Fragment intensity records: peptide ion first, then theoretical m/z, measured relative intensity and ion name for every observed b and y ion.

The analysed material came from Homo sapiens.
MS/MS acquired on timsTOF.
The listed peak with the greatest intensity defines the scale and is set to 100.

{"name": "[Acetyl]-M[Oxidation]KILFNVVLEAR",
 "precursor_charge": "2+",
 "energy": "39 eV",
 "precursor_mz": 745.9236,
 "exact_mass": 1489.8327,
 "msms": [[318.148,100,"b2"],[431.232,50,"b3"],[488.283,10,"y4"],[544.316,95,"b4"],[691.385,49,"b5"],[947.531,62,"y8"],[1060.615,19,"y9"],[1173.699,27,"y10"]]}

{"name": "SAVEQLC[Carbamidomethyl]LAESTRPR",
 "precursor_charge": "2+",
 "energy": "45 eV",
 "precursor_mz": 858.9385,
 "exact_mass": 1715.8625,
 "msms": [[272.172,30,"y2"],[428.273,73,"y3"],[515.246,73,"b5"],[616.353,65,"y5"],[816.432,52,"y7"],[901.445,69,"b8"],[929.516,100,"y8"],[1089.547,53,"y9"],[1101.525,28,"b10"],[1330.690,52,"y11"],[1459.732,67,"y12"]]}

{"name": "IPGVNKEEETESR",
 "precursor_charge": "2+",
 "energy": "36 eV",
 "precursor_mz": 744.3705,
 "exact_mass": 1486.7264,
 "msms": [[211.144,35,"b2"],[481.277,59,"b5"],[621.284,35,"y5"],[750.326,100,"y6"],[867.457,74,"b8"],[879.369,48,"y7"],[1007.464,50,"y8"],[1121.507,40,"y9"]]}